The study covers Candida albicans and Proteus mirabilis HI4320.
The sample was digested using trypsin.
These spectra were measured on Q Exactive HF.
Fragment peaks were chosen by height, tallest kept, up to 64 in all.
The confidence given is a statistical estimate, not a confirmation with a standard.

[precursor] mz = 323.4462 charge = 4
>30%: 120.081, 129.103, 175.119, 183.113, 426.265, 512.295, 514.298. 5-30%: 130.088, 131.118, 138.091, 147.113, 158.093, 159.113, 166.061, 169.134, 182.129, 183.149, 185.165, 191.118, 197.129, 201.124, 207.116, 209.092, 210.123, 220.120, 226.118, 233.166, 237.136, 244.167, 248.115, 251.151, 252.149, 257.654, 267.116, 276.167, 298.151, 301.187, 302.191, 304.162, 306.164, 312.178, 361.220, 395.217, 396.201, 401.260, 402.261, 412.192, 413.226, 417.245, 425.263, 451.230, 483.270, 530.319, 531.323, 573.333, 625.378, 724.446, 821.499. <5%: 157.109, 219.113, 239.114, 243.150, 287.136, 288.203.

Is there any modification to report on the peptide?
No, there is none to report.

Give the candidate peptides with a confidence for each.
QVNKPVIVHTR (prob. 99%)

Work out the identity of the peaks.
157.109 y1-H2O+
158.093 y1-NH3+
175.119 y1+
207.116 y3++
210.123 b2-H2O+
276.167 y2+
395.217 y3-H2O+
396.201 y3-NH3+
413.226 y3+
512.295 y4+
625.378 y5+
724.446 y6+
821.499 y7+